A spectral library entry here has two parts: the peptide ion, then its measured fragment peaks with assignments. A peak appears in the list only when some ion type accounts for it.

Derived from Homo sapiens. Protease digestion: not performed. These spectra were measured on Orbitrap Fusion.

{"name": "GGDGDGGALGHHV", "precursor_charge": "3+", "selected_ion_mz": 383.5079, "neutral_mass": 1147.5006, "ms2": [[86.096, 1290, "immonium L/I"], [87.055, 1646, "a2"], [88.039, 549, "immonium D"], [110.071, 2462, "immonium H"], [115.050, 2286, "b2"], [145.060, 638, "GD-CO internal"], [173.056, 1715, "GD internal"], [230.077, 1619, "b3"], [255.145, 2427, "y2"], [275.126, 570, "HH internal"], [281.658, 558, "y5 2+"], [345.491, 562, "y11 3+"], [364.500, 531, "y12 3+"], [377.504, 983, "p-H2O 3+"], [431.711, 834, "y9 2+"], [449.225, 2759, "y4"], [546.250, 492, "y12 2+"], [562.310, 1293, "y5"], [569.196, 567, "b8-H2O"], [633.342, 409, "y6"], [747.390, 3008, "y8"], [919.436, 6514, "y10"], [1016.454, 1868, "y11-H2O"], [1034.464, 10000, "y11"], [1148.505, 2891, "p"]]}
Match confidence: 0.99

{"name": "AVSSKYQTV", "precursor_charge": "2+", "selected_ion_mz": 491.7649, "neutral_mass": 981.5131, "ms2": [[84.080, 534, "immonium K-NH3"], [118.086, 294, "y1"], [136.075, 601, "immonium Y"], [143.118, 4399, "a2"], [171.112, 2576, "b2"], [216.134, 283, "SK internal"], [219.134, 866, "y2"], [258.144, 242, "b3"], [292.129, 314, "YQ internal"], [406.710, 295, "y7 2+"], [466.228, 595, "SSKY internal"], [638.348, 274, "y5"], [725.382, 346, "y6"], [764.393, 836, "b7"], [794.406, 950, "y7-H2O"], [812.414, 10000, "y7"], [847.433, 220, "b8-H2O"], [865.441, 372, "b8"], [982.517, 7153, "p"]]}
Match confidence: 0.99

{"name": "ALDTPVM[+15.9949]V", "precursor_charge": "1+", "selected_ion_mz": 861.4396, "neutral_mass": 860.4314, "ms2": [[157.133, 1615, "a2"], [185.128, 1118, "b2"], [201.123, 1821, "y2-CH4SO"], [247.110, 647, "y2-H2O"], [265.121, 4193, "y2"], [298.175, 666, "TPV internal"], [300.155, 693, "b3"], [344.163, 3031, "PVM[+15.9949] internal"], [364.190, 856, "y3"], [397.245, 1427, "y4-CH4SO"], [401.203, 1024, "b4"], [461.242, 10000, "y4"], [562.291, 1147, "y5"], [579.314, 630, "b6-H2O"], [597.324, 1217, "b6"], [744.359, 1477, "b7"], [843.427, 2125, "p-H2O"]]}
Match confidence: 0.99

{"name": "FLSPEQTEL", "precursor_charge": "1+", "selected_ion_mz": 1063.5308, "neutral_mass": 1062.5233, "ms2": [[233.165, 1555, "a2"], [261.159, 929, "b2"], [296.124, 1717, "SPE-H2O internal"], [314.134, 1839, "SPE internal"], [355.161, 7242, "PEQ internal"], [442.193, 1518, "SPEQ internal"], [456.208, 2372, "PEQT internal"], [472.241, 1274, "y4-H2O"], [490.251, 809, "y4"], [585.252, 2450, "PEQTE internal"], [698.335, 1719, "y6-H2O"], [702.346, 1346, "b6"], [716.347, 10000, "y6"], [785.379, 1176, "b7-H2O"], [914.423, 1161, "b8-H2O"], [932.434, 3938, "b8"], [1045.521, 2652, "p-H2O"]]}
Match confidence: 0.99

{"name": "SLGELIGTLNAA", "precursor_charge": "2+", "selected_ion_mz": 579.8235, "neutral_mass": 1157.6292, "ms2": [[86.095, 7838, "immonium L/I"], [161.092, 1920, "y2"], [173.128, 6929, "a2"], [186.087, 2094, "NA internal"], [187.071, 1927, "GE internal"], [201.123, 3555, "b2"], [228.134, 1831, "LN internal"], [243.135, 1236, "EL internal"], [258.146, 1742, "b3"], [300.155, 3202, "LGE internal"], [369.176, 2189, "b4-H2O"], [386.203, 1776, "GTLN internal"], [387.188, 2574, "b4"], [388.219, 1227, "y4"], [482.261, 2489, "b5-H2O"], [500.272, 5493, "b5"], [529.264, 2359, "y6-NH3"], [546.288, 9201, "y6"], [570.817, 2920, "p-H2O 2+"], [585.359, 2455, "a6"], [595.346, 4039, "b6-H2O"], [613.356, 8938, "b6"], [659.374, 4663, "y7"], [753.418, 1865, "b8-H2O"], [866.495, 1938, "b9-H2O"], [884.508, 1400, "b9"], [998.549, 6568, "b10"], [1069.587, 10000, "b11"]]}
Match confidence: 0.99